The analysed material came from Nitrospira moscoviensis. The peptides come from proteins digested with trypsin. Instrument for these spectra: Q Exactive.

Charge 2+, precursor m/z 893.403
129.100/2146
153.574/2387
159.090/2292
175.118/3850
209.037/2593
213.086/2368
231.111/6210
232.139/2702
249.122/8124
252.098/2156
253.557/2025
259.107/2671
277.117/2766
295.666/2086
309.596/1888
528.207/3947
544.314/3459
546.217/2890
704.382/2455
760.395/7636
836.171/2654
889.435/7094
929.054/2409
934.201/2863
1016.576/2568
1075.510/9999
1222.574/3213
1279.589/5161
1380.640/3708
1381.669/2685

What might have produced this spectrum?
1) EFETGFWESEVNVGR (0.99)

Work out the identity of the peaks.
175.118 y1+; 232.139 y2+; 544.314 y5+; 760.395 y7+; 889.435 y8+; 1075.510 y9+; 1222.574 y10+; 1279.589 y11+; 1380.640 y12+; 277.117 b2+; 259.107 b2-H2O+; 546.217 b5-H2O+; 249.122 a2+; 159.090 immonium W

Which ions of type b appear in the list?
b2.

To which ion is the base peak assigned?
The peak at m/z 1075.510 is y9+: the last 9 residues (WESEVNVGR), charge 1+.

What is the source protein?
DUF262 domain-containing protein (NITMOv2_3340, A0A0K2GFJ8), residues 263 to 277.